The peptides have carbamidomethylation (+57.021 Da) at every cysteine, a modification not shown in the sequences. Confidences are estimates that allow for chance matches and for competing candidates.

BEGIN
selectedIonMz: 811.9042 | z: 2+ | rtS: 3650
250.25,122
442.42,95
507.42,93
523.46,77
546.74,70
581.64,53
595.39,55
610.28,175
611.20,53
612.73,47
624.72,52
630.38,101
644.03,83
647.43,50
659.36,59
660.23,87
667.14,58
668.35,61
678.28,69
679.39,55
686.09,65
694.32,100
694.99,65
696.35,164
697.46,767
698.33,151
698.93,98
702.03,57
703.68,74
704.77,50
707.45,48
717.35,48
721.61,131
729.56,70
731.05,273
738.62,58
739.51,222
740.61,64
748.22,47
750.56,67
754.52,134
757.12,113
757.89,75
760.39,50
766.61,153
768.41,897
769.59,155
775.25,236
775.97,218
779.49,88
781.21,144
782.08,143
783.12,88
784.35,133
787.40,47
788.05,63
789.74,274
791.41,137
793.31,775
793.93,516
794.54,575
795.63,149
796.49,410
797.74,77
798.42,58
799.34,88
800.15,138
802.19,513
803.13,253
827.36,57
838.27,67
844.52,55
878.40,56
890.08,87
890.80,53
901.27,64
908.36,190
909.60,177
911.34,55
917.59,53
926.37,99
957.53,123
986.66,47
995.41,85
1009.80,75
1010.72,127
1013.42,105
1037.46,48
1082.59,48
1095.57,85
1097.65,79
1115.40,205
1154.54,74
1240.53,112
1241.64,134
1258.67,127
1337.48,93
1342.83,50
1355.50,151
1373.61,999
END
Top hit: FSFSGSTLVSSSADPK[Label:13C(6)]
Estimated probability: 0.99
Chemical formula: C65[13C]6H109N17O26 | Theoretical neutral mass: 1621.7931 Da | Precursor error: +0.5 ppm | Explained intensity: 28% | Backbone bonds with an ion: 12 of 15 | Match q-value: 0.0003 | From protein: Neutral alpha-glucosidase AB (Ganab, Q8BHN3) | Position in protein: 865-880 | Species: Mus musculus | Precursor neutral mass: 1621.794 Da
Annotated peaks: b14 at 1373.61, y7 at 697.46, y8 at 796.49, y9 at 909.60, y6 at 610.28, b7-18 at 696.35, y7 13C at 698.33, y13 at 1241.64, y10 at 1010.72, b13 at 1258.67, y2 at 250.25, b10 at 1013.42, b9 at 926.37, y8-17 at 779.49, y11 at 1097.65, y5 at 523.46, y14^2+ at 694.99, y15^2+ at 738.62, b8 at 827.36, b6-18 at 595.39, y6 13C at 611.20, b11-18 at 1082.59

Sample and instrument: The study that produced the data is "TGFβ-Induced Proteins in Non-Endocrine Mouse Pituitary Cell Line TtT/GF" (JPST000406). Species: Mus musculus. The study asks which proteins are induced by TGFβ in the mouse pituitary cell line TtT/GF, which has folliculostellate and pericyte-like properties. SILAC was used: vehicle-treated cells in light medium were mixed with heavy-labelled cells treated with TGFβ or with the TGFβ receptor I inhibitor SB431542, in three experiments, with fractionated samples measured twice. Sample conditions: strain: TtT/GF; material: cultured cells; silac mix: vehicle (light) and SB431542 TGFβ receptor I inhibitor (heavy); fraction: fraction 9. Digestion protease: trypsin. Source instrument: LTQ Orbitrap. The fragment scans are low resolution (about ±0.5 m/z).